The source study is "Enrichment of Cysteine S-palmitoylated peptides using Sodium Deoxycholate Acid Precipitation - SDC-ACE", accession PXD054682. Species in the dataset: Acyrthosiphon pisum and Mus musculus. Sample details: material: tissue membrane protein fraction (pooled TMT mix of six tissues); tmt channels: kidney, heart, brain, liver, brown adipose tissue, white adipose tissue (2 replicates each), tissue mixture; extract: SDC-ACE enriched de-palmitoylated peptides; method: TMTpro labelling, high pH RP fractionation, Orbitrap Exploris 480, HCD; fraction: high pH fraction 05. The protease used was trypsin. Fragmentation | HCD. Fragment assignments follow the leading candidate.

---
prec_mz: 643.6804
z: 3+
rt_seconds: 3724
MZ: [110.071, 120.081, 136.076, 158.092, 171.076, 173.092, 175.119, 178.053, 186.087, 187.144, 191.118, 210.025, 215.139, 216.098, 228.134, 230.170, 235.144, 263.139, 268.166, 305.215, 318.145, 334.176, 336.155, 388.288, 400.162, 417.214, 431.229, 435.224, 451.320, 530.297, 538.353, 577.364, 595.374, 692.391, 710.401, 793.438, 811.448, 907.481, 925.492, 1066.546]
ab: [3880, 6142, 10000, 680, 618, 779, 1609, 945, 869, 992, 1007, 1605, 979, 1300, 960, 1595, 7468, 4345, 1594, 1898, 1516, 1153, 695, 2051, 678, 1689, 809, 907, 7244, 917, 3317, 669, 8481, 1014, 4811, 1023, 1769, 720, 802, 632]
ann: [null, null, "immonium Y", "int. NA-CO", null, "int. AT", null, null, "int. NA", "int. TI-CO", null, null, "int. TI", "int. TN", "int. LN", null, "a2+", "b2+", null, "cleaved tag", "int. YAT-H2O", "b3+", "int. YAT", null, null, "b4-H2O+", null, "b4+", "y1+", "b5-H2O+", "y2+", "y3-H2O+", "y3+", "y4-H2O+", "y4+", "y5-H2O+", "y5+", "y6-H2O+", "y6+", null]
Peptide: VYATILNAGTNTDGSK(tmtpro) [99%]
Elemental formula: C77[13C]7H138N20[15N]2O29
Monoisotopic mass: 1928.0176 Da
Mass error: +0.9 ppm
Explained intensity: 74%
Backbone bonds with an ion: 9 of 15
Source protein: Fatty acid synthase (Fasn, P19096)
Protein positions: 242-257
Precursor neutral mass: 1928.019 Da
Order not shown by the fragments: V1-Y2, I5-T10